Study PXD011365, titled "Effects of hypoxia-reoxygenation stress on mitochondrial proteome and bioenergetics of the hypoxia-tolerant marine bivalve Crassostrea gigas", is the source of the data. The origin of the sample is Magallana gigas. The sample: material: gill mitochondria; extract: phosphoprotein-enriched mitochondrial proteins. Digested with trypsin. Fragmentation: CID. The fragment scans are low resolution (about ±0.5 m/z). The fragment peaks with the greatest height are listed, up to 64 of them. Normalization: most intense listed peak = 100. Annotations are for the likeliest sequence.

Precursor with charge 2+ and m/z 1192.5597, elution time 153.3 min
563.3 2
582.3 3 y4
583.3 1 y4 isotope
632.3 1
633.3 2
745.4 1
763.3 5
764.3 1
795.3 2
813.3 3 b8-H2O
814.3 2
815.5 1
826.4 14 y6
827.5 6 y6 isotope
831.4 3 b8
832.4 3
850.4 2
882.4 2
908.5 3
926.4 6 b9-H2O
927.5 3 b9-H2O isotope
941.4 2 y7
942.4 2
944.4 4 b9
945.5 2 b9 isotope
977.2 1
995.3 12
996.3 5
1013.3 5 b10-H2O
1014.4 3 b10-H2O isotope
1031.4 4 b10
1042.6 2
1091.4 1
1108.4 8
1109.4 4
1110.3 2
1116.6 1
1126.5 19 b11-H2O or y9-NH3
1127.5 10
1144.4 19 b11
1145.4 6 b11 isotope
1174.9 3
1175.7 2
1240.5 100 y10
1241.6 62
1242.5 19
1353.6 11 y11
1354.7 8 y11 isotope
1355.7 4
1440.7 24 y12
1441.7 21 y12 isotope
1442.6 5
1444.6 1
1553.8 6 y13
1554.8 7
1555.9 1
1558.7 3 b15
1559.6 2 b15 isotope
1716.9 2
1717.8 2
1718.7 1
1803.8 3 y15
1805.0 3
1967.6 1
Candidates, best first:
1. SDGSAYSYISLPTTDPFYLMR: almost certain
Formula: C108H158N24O35S
Precursor error: +0.3 ppm
Share of listed intensity explained: 60%
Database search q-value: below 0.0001